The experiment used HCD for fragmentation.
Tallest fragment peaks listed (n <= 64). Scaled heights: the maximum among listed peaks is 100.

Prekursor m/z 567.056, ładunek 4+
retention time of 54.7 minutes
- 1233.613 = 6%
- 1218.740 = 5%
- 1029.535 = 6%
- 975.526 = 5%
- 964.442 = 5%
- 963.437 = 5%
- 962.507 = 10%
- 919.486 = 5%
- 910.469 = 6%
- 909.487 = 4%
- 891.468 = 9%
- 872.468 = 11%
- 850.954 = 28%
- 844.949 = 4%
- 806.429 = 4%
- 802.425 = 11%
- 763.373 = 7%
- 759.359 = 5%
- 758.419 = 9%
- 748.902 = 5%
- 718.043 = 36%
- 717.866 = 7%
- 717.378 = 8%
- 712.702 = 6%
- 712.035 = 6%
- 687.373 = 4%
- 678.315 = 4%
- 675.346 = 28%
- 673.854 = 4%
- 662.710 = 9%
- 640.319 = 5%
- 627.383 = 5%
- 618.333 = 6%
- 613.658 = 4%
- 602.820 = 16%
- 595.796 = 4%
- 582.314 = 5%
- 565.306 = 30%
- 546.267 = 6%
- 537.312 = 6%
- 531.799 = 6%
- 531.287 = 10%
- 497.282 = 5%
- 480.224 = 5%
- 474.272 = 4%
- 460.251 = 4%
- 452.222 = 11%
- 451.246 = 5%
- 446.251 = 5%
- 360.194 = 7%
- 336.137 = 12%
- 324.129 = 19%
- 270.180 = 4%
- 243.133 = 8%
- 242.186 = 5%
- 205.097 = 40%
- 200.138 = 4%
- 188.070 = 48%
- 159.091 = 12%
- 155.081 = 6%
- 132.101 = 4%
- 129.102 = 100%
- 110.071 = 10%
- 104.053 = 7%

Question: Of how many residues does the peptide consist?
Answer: It contains 21 residues.

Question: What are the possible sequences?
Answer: {"IKGEHPGLSIGDVAKKLGEMW": "almost certain"}

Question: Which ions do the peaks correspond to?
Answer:
205.097,y1
336.137,y2
763.373,y6
891.468,y7
962.507,y8
531.287,y9^2
1233.613,y11
673.854,y12^2
717.378,y13^2
802.425,y15^2
850.954,y16^2
675.346,y19^3
718.043,y20^3
242.186,b2
565.306,b5
360.194,b7^2
919.486,b9
460.251,b9^2
602.820,b12^2
910.469,y17-H2O^2
451.246,b9-H2O^2
537.312,a5
155.081,PG internal
200.138,AK internal
324.129,GEH internal
452.222,KGEH internal
104.053,Imm-M
110.071,Imm-H
159.091,Imm-W